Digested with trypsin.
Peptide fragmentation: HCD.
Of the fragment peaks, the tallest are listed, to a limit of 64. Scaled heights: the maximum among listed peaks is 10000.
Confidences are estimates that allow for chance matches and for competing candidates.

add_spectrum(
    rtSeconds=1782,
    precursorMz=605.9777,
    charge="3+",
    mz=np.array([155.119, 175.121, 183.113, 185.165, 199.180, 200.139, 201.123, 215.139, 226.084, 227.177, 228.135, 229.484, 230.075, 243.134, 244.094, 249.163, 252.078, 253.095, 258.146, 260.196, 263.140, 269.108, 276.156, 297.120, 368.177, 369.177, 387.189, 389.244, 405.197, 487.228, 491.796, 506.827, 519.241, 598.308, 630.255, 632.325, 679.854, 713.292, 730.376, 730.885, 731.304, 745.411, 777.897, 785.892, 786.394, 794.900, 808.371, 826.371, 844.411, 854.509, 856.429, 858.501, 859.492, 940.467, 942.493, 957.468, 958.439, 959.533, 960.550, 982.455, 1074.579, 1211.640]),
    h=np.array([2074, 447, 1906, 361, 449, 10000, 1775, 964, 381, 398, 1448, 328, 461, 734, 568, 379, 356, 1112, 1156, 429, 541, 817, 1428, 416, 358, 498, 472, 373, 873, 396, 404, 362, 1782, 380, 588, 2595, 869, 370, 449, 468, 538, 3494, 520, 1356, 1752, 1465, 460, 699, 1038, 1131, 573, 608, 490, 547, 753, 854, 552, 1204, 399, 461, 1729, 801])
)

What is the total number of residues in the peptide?
It contains 15 residues.

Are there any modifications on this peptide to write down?
Negative.

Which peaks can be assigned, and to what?
y2 +EK	276.156
y3 +E	405.197
y4 +N	519.241
y5 +L	632.325
y6 +L	745.411
y7 +I	858.501
y8 +T	959.533
y9 +D	1074.579
y10 +H	1211.640
y11++ +F	679.854
y12++ +T	730.376
y13++ +E	794.900
b2 +NI	228.135
b8	958.439
y2-H2O	258.146
y3-H2O	387.189
y13-H2O++	785.892
y13-NH3++	786.394
a2	200.139
internal IL-CO	199.180
internal TI	215.139
internal NE-H2O	226.084
internal IL	227.177
internal IE	243.134
internal NE	244.094
internal HD	253.095

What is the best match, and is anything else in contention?
1) NIETFHDTILLNEEK	0.99

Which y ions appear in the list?
y2, y3, y4, y5, y6, y7, y8, y9, y10, y11, y12 and y13.

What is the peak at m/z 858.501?
m/z 858.501: y7, the last 7 residues (ILLNEEK), charge 1+.

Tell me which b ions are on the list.
b2 and b8.

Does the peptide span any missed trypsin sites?
No missed sites.